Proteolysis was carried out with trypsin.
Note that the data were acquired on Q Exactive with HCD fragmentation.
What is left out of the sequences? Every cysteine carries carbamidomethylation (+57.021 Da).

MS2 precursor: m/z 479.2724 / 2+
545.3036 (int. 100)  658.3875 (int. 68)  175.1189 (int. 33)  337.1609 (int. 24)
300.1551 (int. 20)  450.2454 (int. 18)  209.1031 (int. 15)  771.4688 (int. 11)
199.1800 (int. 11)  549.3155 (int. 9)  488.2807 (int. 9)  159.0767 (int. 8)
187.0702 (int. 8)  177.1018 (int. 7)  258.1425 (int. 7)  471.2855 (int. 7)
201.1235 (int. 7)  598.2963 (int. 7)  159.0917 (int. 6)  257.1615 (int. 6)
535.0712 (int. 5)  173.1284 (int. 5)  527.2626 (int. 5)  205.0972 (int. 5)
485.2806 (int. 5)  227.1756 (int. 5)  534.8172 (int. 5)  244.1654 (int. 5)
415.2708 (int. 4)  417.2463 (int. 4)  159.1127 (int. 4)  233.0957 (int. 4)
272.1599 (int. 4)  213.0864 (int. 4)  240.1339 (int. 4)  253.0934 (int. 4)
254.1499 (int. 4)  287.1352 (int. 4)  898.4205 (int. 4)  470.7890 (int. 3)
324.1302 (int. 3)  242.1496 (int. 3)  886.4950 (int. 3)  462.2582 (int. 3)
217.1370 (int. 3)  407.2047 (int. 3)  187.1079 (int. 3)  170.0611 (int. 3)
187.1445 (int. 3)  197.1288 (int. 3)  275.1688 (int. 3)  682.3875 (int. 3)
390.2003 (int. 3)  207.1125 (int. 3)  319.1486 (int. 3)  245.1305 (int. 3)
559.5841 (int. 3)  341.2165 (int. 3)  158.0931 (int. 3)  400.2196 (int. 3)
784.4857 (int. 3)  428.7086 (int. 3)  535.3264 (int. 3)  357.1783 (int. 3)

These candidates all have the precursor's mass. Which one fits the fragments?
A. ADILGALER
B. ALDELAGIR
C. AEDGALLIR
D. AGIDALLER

A, i.e. ADILGALER.

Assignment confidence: 99%
Assigned peaks: y1 175.12 | y3 417.25 | y4 488.28 | y5 545.30 | y6 658.39 | y7 771.47 | y8 886.50 | b2 187.07 | b3 300.16 | y1-NH3 158.09 | y2-NH3 287.14 | y3-NH3 400.22 | a2 159.08 | a3 272.16 | int. IL-CO 199.18 | int. IL 227.18 | int. LGA 242.15